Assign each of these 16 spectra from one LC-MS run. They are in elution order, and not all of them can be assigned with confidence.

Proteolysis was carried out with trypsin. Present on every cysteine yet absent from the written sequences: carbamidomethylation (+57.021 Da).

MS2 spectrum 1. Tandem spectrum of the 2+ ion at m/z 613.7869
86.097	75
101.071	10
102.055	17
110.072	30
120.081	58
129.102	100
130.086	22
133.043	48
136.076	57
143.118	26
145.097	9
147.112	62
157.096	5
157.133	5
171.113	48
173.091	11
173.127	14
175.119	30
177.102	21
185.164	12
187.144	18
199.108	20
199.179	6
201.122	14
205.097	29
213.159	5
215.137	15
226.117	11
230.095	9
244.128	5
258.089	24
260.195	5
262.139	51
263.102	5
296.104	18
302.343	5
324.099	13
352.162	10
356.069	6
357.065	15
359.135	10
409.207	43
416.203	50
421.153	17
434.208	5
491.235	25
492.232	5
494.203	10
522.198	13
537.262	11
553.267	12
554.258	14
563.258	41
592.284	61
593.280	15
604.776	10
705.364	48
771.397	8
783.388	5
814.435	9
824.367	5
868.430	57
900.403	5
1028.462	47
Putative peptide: TPCYITGW[Oxidation]GR
Estimated probability: 0.70
Interpreted peaks: [(86.097, "immonium L/I"), (133.043, "immonium C(cam)"), (136.076, "immonium Y"), (171.113, "a2"), (175.119, "y1"), (199.108, "b2"), (359.135, "b3"), (416.203, "y3-H2O"), (421.153, "internal PCY"), (434.208, "y3"), (491.235, "y4"), (494.203, "a4"), (522.198, "b4"), (554.258, "y9-H2O++"), (563.258, "y9++"), (592.284, "y5"), (604.776, "parent-H2O++"), (705.364, "y6"), (868.430, "y7"), (1028.462, "y8")]

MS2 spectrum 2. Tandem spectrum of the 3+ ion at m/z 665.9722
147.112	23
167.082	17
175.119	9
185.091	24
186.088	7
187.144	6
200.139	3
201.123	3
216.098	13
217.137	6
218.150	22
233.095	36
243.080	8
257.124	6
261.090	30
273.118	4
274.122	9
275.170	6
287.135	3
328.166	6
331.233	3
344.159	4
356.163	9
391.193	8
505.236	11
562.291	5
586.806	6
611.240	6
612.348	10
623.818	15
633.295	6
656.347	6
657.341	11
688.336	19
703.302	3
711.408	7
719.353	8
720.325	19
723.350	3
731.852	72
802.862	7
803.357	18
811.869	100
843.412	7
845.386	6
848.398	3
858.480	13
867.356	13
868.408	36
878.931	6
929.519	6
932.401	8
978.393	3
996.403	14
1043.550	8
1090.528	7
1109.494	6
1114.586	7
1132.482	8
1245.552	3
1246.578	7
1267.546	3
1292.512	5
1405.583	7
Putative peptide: ASNAGGVATSALEM[Oxidation]SQNSQ[Deamidated]R
Estimated probability: 0.85
Precursor error: -0.8 ppm | Cleavages seen: 11 of 19 | Stretches of unproven order: A1-N3, G5-T9, S10-A11, S18-Q19
Interpreted peaks: [(175.119, "y1"), (273.118, "b3"), (287.135, "y2-NH3"), (344.159, "b4"), (391.193, "y3"), (505.236, "y4"), (633.295, "y5"), (703.302, "y6-NH3"), (720.325, "y6"), (867.356, "y7"), (932.401, "y8-CH4SO"), (978.393, "y8-H2O"), (996.403, "y8"), (1109.494, "y9"), (1267.546, "y11")]

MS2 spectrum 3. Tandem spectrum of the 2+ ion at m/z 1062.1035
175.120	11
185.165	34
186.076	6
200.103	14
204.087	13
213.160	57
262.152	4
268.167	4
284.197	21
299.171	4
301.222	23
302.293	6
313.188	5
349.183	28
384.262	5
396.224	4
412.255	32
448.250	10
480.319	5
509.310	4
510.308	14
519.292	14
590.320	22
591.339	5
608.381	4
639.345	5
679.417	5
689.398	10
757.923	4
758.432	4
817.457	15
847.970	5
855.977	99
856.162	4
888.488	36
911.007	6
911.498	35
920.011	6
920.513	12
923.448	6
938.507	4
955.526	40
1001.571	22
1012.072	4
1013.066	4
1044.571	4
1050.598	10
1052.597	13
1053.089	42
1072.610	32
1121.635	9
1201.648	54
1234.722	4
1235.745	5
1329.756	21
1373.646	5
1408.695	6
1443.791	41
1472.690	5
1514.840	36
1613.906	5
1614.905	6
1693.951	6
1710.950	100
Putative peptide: VIAQPVANKEAIAQVAAVSSR selected as M+1
Estimated probability: 0.99
Cleavages seen: 20 of 20 | Stretches of unproven order: none
Interpreted peaks: [(175.120, "y1"), (185.165, "a2"), (200.103, "internal AQ"), (213.160, "b2"), (262.152, "y2"), (268.167, "internal PVA"), (284.197, "b3"), (299.171, "internal AQV"), (313.188, "internal IAQ"), (349.183, "y3"), (384.262, "a4"), (396.224, "internal AQPV"), (412.255, "b4"), (448.250, "y4"), (509.310, "b5"), (510.308, "internal PVANK"), (519.292, "y5"), (590.320, "y6"), (591.339, "b6-NH3"), (608.381, "b6"), (639.345, "internal PVANKE"), (679.417, "b7"), (689.398, "y7"), (757.923, "y15++"), (758.432, "b15-NH3++"), (817.457, "y8"), (855.977, "y17++"), (888.488, "y9"), (911.007, "y18-H2O++"), (911.498, "y18-NH3++"), (920.011, "y18++"), (920.513, "y18++ isotope"), (955.526, "y19++"), (1001.571, "y10"), (1012.072, "y20++"), (1050.598, "b10"), (1052.597, "parent-H2O++"), (1053.089, "parent-NH3++"), (1072.610, "y11"), (1121.635, "b11"), (1201.648, "y12"), (1234.722, "b12"), (1329.756, "y13"), (1443.791, "y14"), (1514.840, "y15"), (1613.906, "y16"), (1614.905, "y16 isotope"), (1693.951, "y17-NH3"), (1710.950, "y17")]

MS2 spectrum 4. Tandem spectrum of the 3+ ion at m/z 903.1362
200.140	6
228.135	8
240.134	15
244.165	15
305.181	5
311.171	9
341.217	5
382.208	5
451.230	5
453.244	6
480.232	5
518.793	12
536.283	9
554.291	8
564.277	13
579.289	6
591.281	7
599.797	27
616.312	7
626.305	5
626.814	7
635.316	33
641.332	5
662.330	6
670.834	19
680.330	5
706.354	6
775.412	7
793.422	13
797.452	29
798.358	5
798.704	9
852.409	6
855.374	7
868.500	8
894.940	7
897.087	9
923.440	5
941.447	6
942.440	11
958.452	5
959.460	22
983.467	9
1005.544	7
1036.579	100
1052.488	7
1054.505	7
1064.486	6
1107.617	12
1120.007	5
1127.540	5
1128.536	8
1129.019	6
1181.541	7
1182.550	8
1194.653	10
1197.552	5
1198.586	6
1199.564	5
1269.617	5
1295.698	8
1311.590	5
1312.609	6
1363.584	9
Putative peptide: QVLSGMTGNAPAAAAATSAPAAPAGNTIPK selected as M+1
Estimated probability: 0.90
Cleavages seen: 13 of 29 | Stretches of unproven order: Q1-V2, S4-M6, T7-A10, P11-A12, P20-A22, P23-I28, P29-K30
Interpreted peaks: [(200.140, "a2"), (228.135, "b2"), (240.134, "internal APA"), (244.165, "y2"), (311.171, "internal APAA"), (341.217, "b3"), (382.208, "internal PAAAA"), (453.244, "internal PAAAAA"), (518.793, "y11++"), (554.291, "internal PAGNTI"), (616.312, "b6"), (797.452, "y8"), (941.447, "b10-H2O"), (942.440, "b10-NH3"), (959.460, "b10"), (1036.579, "y11"), (1107.617, "y12"), (1127.540, "b12"), (1128.536, "b12 isotope"), (1194.653, "y13"), (1198.586, "b13"), (1269.617, "b14"), (1295.698, "y14")]

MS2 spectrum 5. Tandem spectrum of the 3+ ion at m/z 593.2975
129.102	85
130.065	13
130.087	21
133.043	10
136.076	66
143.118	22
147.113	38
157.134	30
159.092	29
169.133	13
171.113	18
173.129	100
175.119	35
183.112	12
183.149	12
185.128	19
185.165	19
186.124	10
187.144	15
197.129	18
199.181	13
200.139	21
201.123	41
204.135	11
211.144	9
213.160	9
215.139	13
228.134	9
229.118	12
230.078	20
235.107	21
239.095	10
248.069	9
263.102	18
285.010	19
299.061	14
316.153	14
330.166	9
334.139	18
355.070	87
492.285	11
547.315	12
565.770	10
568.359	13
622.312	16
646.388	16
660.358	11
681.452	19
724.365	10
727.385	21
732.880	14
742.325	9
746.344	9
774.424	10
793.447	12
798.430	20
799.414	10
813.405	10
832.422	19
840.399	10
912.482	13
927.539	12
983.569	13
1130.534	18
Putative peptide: SIDFALSNMASSHIQR selected as M+1
Estimated probability: 0.85
Cleavages seen: 7 of 15 | Stretches of unproven order: S1-I2, F4-A5, S7-M9, S11-Q15
Interpreted peaks: [(173.129, "a2"), (175.119, "y1"), (183.112, "b2-H2O"), (201.123, "b2"), (316.153, "b3"), (334.139, "internal DFA"), (565.770, "y10++"), (622.312, "y11++"), (727.385, "y6"), (798.430, "y7"), (1130.534, "y10")]

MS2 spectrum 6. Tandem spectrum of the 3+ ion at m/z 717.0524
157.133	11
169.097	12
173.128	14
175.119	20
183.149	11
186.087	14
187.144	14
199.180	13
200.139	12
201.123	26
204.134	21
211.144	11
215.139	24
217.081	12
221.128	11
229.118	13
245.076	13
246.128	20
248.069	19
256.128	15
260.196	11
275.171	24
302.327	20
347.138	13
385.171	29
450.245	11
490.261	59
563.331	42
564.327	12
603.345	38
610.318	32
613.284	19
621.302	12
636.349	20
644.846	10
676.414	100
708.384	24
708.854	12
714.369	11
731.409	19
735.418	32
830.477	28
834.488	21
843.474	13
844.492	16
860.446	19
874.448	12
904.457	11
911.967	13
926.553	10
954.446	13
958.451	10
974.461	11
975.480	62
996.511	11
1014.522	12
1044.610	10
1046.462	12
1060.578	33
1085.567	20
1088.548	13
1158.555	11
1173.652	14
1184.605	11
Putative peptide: LAQHLIPATDLDEQISQAGK selected as M+1
Estimated probability: 0.99
Cleavages seen: 12 of 19 | Stretches of unproven order: L1-H4, P7-A8, T9-D10, S16-Q17, G19-K20
Interpreted peaks: [(157.133, "a2"), (169.097, "internal PA"), (173.128, "internal IS-CO"), (183.149, "internal IP-CO"), (201.123, "internal IS"), (204.134, "y2"), (211.144, "internal IP"), (217.081, "internal TD"), (229.118, "internal DL"), (245.076, "internal DE"), (275.171, "y3"), (385.171, "internal PATD"), (450.245, "b4"), (490.261, "y5"), (563.331, "b5"), (603.345, "y6"), (613.284, "internal PATDLD"), (644.846, "b12++"), (676.414, "b6"), (714.369, "y7-NH3"), (731.409, "y7"), (844.492, "b8"), (860.446, "y8"), (958.451, "y9-NH3"), (975.480, "y9"), (1060.578, "b10"), (1088.548, "y10"), (1173.652, "b11")]

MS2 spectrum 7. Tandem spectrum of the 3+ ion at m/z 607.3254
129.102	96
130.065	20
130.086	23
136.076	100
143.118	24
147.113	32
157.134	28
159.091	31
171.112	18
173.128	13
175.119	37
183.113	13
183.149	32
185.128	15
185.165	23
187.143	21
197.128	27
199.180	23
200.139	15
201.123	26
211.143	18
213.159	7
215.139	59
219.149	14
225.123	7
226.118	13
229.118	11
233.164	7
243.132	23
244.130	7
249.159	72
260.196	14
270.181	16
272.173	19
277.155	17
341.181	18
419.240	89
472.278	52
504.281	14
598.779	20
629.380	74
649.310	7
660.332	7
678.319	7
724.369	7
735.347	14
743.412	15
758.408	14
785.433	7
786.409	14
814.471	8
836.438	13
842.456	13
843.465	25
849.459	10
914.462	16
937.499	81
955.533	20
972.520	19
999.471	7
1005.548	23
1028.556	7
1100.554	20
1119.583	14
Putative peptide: ELVDNKFGTANPIPFR selected as M+2
Estimated probability: 0.98
Cleavages seen: 8 of 15 | Stretches of unproven order: E1-L2, V3-K6, G8-T9, P12-I13, P14-F15
Interpreted peaks: [(175.119, "y1"), (215.139, "a2"), (225.123, "b2-H2O"), (243.132, "b2"), (341.181, "b6-H2O++"), (419.240, "y3"), (629.380, "y5"), (743.412, "y6"), (814.471, "y7"), (836.438, "y15-NH3++"), (972.520, "y9"), (1119.583, "y10")]

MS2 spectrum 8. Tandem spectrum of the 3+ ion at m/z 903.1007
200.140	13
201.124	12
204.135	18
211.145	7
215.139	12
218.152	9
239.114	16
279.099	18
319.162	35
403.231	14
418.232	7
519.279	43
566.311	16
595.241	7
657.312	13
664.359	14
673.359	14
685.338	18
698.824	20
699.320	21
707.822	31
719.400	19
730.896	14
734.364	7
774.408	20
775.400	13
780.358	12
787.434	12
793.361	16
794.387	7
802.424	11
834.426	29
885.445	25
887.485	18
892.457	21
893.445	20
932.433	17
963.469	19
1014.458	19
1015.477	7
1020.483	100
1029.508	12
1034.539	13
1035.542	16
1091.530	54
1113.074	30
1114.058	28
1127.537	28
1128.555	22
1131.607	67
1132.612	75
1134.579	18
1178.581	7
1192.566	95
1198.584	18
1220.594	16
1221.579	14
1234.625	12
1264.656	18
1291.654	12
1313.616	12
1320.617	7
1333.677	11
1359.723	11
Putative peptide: YDSTQGKYALADTVTAGEDSITVDGK selected as M+2
Estimated probability: 0.99
Cleavages seen: 18 of 25 | Stretches of unproven order: Y1-D2, S3-Q5, G6-K7, Y8-A9, S20-I21, G25-K26
Interpreted peaks: [(201.124, "internal TV"), (204.135, "y2"), (215.139, "internal IT"), (279.099, "b2"), (319.162, "y3"), (418.232, "y4"), (519.279, "y5"), (595.241, "b5"), (657.312, "b12++"), (698.824, "b13-H2O++"), (699.320, "b13-NH3++"), (707.822, "b13++"), (719.400, "y7"), (780.358, "b7"), (834.426, "y8"), (963.469, "y9"), (1014.458, "b9"), (1020.483, "y10"), (1091.530, "y11"), (1127.537, "b10"), (1192.566, "y12"), (1198.584, "b11"), (1291.654, "y13"), (1313.616, "b12")]

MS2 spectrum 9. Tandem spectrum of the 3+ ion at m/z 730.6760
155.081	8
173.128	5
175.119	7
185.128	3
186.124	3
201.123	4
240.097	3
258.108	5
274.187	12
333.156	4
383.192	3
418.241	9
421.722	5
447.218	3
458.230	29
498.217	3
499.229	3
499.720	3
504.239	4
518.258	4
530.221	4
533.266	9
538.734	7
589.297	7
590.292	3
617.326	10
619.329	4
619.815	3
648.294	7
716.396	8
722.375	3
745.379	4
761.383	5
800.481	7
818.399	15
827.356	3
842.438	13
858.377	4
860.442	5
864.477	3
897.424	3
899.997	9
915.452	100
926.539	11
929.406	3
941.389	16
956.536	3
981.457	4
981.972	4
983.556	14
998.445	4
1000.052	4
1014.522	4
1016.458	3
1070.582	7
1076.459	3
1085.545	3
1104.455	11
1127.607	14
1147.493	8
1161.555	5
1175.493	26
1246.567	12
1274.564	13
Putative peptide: MRDFYNGGYAVPGLDDTAAR selected as M+1
Estimated probability: 0.99
Cleavages seen: 11 of 19 | Stretches of unproven order: M1-N6, T17-A19
Interpreted peaks: [(155.081, "internal PG"), (175.119, "y1"), (383.192, "internal PGLD"), (418.241, "y4"), (458.230, "y9++"), (498.217, "internal PGLDD"), (533.266, "y5"), (648.294, "y6"), (761.383, "y7"), (818.399, "y8"), (827.356, "b6"), (915.452, "y9"), (941.389, "b8"), (1014.522, "y10"), (1076.459, "a9"), (1104.455, "b9"), (1147.493, "a10"), (1175.493, "b10"), (1246.567, "a11"), (1274.564, "b11")]

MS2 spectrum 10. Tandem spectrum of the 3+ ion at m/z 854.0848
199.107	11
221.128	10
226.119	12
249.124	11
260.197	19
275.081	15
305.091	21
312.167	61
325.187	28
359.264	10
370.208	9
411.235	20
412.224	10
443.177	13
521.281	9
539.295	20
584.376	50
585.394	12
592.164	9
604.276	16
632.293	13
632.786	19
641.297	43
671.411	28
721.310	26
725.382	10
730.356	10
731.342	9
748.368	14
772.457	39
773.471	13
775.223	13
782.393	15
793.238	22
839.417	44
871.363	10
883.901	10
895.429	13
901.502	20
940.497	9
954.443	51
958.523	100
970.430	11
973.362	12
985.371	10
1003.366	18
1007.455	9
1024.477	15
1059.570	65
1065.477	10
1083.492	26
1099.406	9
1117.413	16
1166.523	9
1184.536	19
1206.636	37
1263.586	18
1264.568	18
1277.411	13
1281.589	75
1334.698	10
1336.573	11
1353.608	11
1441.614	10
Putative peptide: VAAQNTYFENSGAFTGETSPQVLK selected as M+1
Estimated probability: 0.99
Cleavages seen: 14 of 23 | Stretches of unproven order: V1-Q4, N5-Y7, N10-S11, G12-A13, P20-Q21, L23-K24
Interpreted peaks: [(260.197, "y2"), (325.187, "internal PQV"), (359.264, "y3"), (370.208, "b4"), (521.281, "y10-H2O++"), (584.376, "y5"), (671.411, "y6"), (730.356, "b7-H2O"), (731.342, "b7-NH3"), (748.368, "b7"), (772.457, "y7"), (895.429, "b8"), (901.502, "y8"), (958.523, "y9"), (1007.455, "b9-NH3"), (1024.477, "b9"), (1059.570, "y10"), (1206.636, "y11"), (1264.568, "b12-H2O"), (1334.698, "y13"), (1336.573, "b13-NH3"), (1353.608, "b13")]

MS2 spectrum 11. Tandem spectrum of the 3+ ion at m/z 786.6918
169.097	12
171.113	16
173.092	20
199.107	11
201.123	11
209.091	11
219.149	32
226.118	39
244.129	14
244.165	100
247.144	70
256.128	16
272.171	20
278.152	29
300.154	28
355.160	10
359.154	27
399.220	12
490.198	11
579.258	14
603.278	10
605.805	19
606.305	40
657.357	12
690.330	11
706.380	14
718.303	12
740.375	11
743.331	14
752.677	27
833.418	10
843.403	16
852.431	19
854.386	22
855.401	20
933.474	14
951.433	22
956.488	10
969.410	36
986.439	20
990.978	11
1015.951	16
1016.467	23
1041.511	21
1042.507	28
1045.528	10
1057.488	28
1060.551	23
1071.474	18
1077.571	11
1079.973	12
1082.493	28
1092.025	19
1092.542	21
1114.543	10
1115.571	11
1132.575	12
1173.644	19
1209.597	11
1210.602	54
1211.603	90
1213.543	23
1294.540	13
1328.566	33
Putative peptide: TPQEAQEEMQKAMDEYLSTK selected as M+1
Estimated probability: 0.90
Cleavages seen: 8 of 19 | Stretches of unproven order: A5-K11, E15-K20
Interpreted peaks: [(171.113, "a2"), (199.107, "b2"), (740.375, "y6"), (743.331, "b13-NH3++"), (752.677, "y19+++"), (855.401, "y7"), (951.433, "y16++"), (969.410, "y8-NH3"), (986.439, "y8"), (1015.951, "y17++"), (1057.488, "y9"), (1071.474, "y18-NH3++"), (1079.973, "y18++")]

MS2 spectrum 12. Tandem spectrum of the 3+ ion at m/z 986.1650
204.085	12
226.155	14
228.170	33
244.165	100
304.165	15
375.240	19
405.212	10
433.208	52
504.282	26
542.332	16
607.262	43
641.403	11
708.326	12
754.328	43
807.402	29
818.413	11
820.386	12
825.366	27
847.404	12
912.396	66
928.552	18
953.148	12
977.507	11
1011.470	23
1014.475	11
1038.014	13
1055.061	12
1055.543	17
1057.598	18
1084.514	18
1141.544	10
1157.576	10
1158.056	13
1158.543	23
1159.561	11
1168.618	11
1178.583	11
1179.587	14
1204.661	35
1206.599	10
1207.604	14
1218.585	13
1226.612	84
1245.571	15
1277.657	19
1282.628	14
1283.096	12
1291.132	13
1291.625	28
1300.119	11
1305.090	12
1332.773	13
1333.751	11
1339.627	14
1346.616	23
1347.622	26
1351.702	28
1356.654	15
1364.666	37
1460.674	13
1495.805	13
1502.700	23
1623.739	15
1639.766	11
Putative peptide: VKFEPMDANGEELYKFESTVVGGAIPK selected as M+1
Estimated probability: 0.99
Cleavages seen: 13 of 26 | Stretches of unproven order: V1-K2, P5-D7, A8-L13, S18-V20, G22-A24, P26-K27
Interpreted peaks: [(226.155, "y2-H2O"), (228.170, "b2"), (244.165, "y2"), (375.240, "b3"), (405.212, "internal KFE"), (504.282, "b4"), (542.332, "y6"), (641.403, "y7"), (847.404, "b7"), (928.552, "y10"), (1014.475, "b17++"), (1055.061, "y20++"), (1057.598, "y11"), (1158.056, "b20++"), (1204.661, "y12"), (1207.604, "b21++"), (1226.612, "y23++"), (1282.628, "y24-NH3++"), (1291.132, "y24++"), (1291.625, "b24-NH3++"), (1300.119, "b24++"), (1332.773, "y13"), (1356.654, "b25++"), (1364.666, "y25++"), (1460.674, "b13"), (1495.805, "y14"), (1623.739, "b14")]

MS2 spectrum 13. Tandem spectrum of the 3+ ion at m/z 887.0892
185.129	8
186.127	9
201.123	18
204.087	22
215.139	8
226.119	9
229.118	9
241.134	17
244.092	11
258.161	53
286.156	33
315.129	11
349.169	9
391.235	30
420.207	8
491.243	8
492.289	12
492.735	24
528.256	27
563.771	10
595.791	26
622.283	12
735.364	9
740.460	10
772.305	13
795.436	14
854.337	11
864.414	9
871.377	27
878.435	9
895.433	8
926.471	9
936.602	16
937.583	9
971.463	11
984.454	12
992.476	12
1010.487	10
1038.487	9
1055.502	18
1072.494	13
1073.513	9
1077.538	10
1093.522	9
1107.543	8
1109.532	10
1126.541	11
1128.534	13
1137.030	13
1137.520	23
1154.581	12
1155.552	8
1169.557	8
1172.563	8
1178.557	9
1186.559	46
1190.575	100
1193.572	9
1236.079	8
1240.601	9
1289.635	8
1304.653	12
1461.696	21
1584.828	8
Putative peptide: NNDEAEVVLAAAGDVPTQEIMAASDK selected as M+1
Estimated probability: 0.99
Cleavages seen: 16 of 25 | Stretches of unproven order: N1-V7, G13-D14, S24-K26
Interpreted peaks: [(244.092, "internal AGD"), (315.129, "internal AAGD"), (349.169, "y3"), (420.207, "y4"), (491.243, "y5"), (595.791, "y11++"), (622.283, "y6"), (735.364, "y7"), (772.305, "b7"), (854.337, "b8-NH3"), (864.414, "y8"), (871.377, "b8"), (984.454, "b9"), (992.476, "y9"), (1038.487, "b10-NH3"), (1055.502, "b10"), (1093.522, "y10"), (1109.532, "b11-NH3"), (1126.541, "b11"), (1172.563, "y11-H2O"), (1190.575, "y11"), (1289.635, "y12"), (1461.696, "y14")]

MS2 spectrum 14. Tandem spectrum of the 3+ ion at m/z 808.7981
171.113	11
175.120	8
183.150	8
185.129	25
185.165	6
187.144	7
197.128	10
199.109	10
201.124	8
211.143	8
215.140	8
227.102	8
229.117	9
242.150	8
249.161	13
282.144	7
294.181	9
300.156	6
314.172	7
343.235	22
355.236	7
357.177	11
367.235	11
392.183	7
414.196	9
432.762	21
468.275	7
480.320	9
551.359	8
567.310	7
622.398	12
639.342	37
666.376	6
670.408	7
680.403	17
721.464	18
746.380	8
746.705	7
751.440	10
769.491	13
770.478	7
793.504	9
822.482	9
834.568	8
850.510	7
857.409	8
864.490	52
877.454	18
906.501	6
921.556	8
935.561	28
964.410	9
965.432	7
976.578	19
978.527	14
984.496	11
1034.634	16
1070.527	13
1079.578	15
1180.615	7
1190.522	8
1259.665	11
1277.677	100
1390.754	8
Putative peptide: not identified

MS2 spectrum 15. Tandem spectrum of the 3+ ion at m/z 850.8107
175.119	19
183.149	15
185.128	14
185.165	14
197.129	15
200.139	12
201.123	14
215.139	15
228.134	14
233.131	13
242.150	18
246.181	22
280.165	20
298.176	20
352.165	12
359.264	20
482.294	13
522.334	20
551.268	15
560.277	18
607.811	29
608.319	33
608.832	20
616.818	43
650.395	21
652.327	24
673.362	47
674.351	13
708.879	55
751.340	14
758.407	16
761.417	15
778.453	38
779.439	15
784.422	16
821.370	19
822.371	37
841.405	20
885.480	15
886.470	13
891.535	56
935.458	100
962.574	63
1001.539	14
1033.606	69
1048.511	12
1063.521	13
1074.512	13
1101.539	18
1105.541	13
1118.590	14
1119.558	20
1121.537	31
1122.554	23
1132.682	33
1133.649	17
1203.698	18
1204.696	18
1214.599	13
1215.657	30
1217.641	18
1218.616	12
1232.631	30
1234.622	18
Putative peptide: GVDENHVAIPSLLAVAALQQYLVK selected as M+2
Estimated probability: 0.99
Cleavages seen: 15 of 23 | Stretches of unproven order: G1-V7, P10-S11, V23-K24
Interpreted peaks: [(185.128, "internal AI"), (201.123, "internal SL"), (242.150, "internal LQ"), (246.181, "y2"), (280.165, "internal IPS-H2O"), (298.176, "internal IPS"), (359.264, "y3"), (522.334, "y4"), (551.268, "b11-H2O++"), (560.277, "b11++"), (607.811, "b12-H2O++"), (616.818, "b12++"), (650.395, "y5"), (673.362, "b13++"), (708.879, "b14++"), (751.340, "b7"), (758.407, "b15++"), (761.417, "y6-NH3"), (778.453, "y6"), (822.371, "b8"), (891.535, "y7"), (935.458, "b9"), (962.574, "y8"), (1033.606, "y9"), (1101.539, "b11-H2O"), (1119.558, "b11"), (1132.682, "y10"), (1203.698, "y11"), (1204.696, "y11 isotope"), (1214.599, "b12-H2O"), (1232.631, "b12")]

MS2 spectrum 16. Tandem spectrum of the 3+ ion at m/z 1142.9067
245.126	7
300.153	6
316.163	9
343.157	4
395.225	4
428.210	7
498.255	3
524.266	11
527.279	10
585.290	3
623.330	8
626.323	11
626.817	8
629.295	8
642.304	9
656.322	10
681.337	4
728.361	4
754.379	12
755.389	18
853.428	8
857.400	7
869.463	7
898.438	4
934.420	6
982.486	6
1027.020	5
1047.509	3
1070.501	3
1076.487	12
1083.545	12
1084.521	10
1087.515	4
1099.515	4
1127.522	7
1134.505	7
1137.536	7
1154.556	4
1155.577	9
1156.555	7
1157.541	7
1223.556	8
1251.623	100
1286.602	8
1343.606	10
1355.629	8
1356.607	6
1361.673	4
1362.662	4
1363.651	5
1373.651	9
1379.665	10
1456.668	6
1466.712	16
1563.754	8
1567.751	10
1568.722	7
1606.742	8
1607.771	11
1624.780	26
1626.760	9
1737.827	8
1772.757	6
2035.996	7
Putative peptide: AVEAGVDIIDTAMSPFALGTSQPATEVMVETFK selected as M+1
Estimated probability: 0.99
Cleavages seen: 21 of 32 | Stretches of unproven order: A1-E3, A4-G5, I9-A12, P15-L18, T31-K33
Interpreted peaks: [(245.126, "internal PF"), (300.153, "b3"), (316.163, "internal PFA"), (343.157, "internal AGVD"), (395.225, "y3"), (428.210, "b5"), (498.255, "internal PATEV"), (524.266, "y4"), (527.279, "b6"), (623.330, "y5"), (626.323, "y11++"), (629.295, "internal PATEVM"), (642.304, "b7"), (681.337, "y12-H2O++"), (754.379, "y6"), (755.389, "b8"), (853.428, "y7"), (982.486, "y8"), (1027.020, "y19++"), (1083.545, "y9"), (1127.522, "y21-NH3++"), (1137.536, "y10-NH3"), (1154.556, "y10"), (1155.577, "b12"), (1251.623, "y11"), (1286.602, "b13"), (1355.629, "b14-H2O"), (1361.673, "y12-H2O"), (1362.662, "y12-NH3"), (1373.651, "b14"), (1379.665, "y12"), (1466.712, "y13"), (1563.754, "y30++"), (1567.751, "y14"), (1606.742, "y15-H2O"), (1607.771, "y15-NH3"), (1624.780, "y15"), (2035.996, "y19-NH3")]